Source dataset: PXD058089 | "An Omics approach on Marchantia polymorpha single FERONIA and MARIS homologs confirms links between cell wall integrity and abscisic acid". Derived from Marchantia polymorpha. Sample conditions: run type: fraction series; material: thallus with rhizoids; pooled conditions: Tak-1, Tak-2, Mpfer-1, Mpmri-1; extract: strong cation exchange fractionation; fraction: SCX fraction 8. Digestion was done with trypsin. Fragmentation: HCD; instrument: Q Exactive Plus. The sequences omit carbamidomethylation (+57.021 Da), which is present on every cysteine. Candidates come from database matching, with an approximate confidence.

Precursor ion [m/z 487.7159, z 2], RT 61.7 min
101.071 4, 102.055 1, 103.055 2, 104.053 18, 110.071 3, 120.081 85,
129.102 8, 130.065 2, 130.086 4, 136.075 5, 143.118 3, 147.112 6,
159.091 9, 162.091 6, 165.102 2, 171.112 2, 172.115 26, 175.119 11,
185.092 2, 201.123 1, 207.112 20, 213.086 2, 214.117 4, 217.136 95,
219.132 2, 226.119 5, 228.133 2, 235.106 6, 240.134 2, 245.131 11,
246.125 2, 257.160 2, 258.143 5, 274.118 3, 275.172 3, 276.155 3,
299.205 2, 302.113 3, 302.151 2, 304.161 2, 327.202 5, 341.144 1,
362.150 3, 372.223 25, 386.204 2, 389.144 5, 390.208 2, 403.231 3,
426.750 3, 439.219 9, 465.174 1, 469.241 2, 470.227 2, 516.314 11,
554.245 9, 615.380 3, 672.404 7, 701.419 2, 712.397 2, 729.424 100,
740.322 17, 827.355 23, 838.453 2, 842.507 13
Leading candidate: FSWDYEK
Match confidence: 99%
PTMs: none
Chemical formula: C47H59N9O14
Calculated monoisotopic mass: 973.4181 Da
Precursor mass error: -0.9 ppm
Bond coverage: 6 of 6
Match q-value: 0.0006
Fragment matches:
101.071 4 (unknown), 102.055 1 (imm(E)), 103.055 2 (unknown), 104.053 18 (unknown), 110.071 3 (unknown), 120.081 85 (imm(F)),
129.102 8 (y(1)-H2O), 130.065 2 (unknown), 130.086 4 (y(1)-NH3), 136.075 5 (imm(Y)), 143.118 3 (unknown), 147.112 6 (y(1)),
159.091 9 (imm(W)), 162.091 6 (unknown), 165.102 2 (unknown), 171.112 2 (unknown), 172.115 26 (unknown), 175.119 11 (unknown),
185.092 2 (unknown), 201.123 1 (unknown), 207.112 20 (a(2)), 213.086 2 (unknown), 214.117 4 (unknown), 217.136 95 (unknown),
219.132 2 (unknown), 226.119 5 (unknown), 228.133 2 (unknown), 235.106 6 (b(2)), 240.134 2 (unknown), 245.131 11 (unknown),
246.125 2 (unknown), 257.160 2 (unknown), 258.143 5 (y(2)-H2O), 274.118 3 (unknown), 275.172 3 (unknown), 276.155 3 (y(2)),
299.205 2 (unknown), 302.113 3 (unknown), 302.151 2 (unknown), 304.161 2 (unknown), 327.202 5 (unknown), 341.144 1 (unknown),
362.150 3 (y(5)-NH3 2+), 372.223 25 (unknown), 386.204 2 (unknown), 389.144 5 (int SWD), 390.208 2 (unknown), 403.231 3 (unknown),
426.750 3 (unknown), 439.219 9 (y(3)), 465.174 1 (int WDY), 469.241 2 (unknown), 470.227 2 (unknown), 516.314 11 (unknown),
554.245 9 (y(4)), 615.380 3 (unknown), 672.404 7 (unknown), 701.419 2 (unknown), 712.397 2 (unknown), 729.424 100 (unknown),
740.322 17 (y(5)), 827.355 23 (y(6)), 838.453 2 (unknown), 842.507 13 (unknown)
Further peaks fit a co-eluting peptide: MIGGVLVER/2 at m/z 487.28, with 175.119 [y(1)]; 245.131 [b(2)]; 302.151 [b(3)]; 304.161 [y(2)]; 403.231 [y(3)]; 516.314 [y(4)]; 615.380 [y(5)]; 672.404 [y(6)]; 729.424 [y(7)]; 842.507 [y(8)]